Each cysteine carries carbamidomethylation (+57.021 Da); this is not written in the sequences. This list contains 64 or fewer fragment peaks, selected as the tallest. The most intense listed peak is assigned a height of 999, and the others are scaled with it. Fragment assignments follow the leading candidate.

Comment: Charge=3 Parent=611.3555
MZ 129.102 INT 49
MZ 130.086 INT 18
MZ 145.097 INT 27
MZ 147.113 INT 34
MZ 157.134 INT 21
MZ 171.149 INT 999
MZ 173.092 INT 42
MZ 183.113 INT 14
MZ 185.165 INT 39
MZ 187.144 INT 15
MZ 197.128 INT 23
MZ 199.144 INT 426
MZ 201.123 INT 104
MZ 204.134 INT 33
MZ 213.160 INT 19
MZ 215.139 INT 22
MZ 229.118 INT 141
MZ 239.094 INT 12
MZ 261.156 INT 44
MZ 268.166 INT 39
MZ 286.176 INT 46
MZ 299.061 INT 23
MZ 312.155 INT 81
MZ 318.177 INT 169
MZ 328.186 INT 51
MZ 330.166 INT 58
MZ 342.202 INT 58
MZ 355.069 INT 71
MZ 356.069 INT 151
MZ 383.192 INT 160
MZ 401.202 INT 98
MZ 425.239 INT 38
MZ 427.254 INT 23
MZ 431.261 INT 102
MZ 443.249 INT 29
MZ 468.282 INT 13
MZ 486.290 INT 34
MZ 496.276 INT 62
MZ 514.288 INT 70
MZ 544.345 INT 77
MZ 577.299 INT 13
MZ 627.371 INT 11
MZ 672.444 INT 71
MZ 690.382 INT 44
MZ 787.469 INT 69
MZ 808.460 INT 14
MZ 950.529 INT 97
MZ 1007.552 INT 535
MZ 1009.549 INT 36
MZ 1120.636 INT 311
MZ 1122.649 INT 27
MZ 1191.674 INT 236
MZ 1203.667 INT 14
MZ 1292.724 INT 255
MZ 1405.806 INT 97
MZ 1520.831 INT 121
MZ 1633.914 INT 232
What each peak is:
y1-18	129.102
y1-17	130.086
internal TA-28	145.097
y1	147.113
a2	171.149
internal TA	173.092
internal VL-28	185.165
internal LT-28	187.144
internal LT-18	197.128
b2	199.144
internal LD-28	201.123
y2	204.134
internal VL	213.160
internal LT	215.139
internal LD	229.118
y3	261.156
internal LTA-18	268.166
internal LTA	286.176
internal DLT-18	312.155
y4	318.177
internal VLD	328.186
internal DLT	330.166
internal LDL	342.202
internal DLTA	401.202
b4	427.254
y5	431.261
internal LDLT	443.249
y6	544.345
y7	672.444
y8	787.469
y16-18^2+	808.460
y9	950.529
y10	1007.552
y11	1120.636
y12	1191.674
y13	1292.724
y14	1405.806
y15	1520.831
y16	1633.914
Candidate: VVLDLTALGYDKLLGGGK
Confidence in the match: near certain, 99%
Mods: none; Monoisotopic mass: 1831.0455 Da; Error: -0.5 ppm; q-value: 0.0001; Species: Nitrososphaera viennensis; Neutral mass: 1831.045 Da; Order not fixed by the main ion series: none

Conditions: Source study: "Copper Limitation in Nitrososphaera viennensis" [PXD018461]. Sample organism: Nitrososphaera viennensis EN76. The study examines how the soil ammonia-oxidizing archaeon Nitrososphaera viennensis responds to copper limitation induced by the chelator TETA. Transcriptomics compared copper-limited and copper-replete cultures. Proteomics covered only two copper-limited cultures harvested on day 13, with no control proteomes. Sample details: strain: EN76; material: cells; treatment: copper limitation (TETA chelator); time: 13 days; extract: TRIzol protein extract. Proteins were subjected to digestion with trypsin. Measured on Q Exactive Plus. Processing: isotope clusters collapsed and converted to charge 1; other peaks left as measured.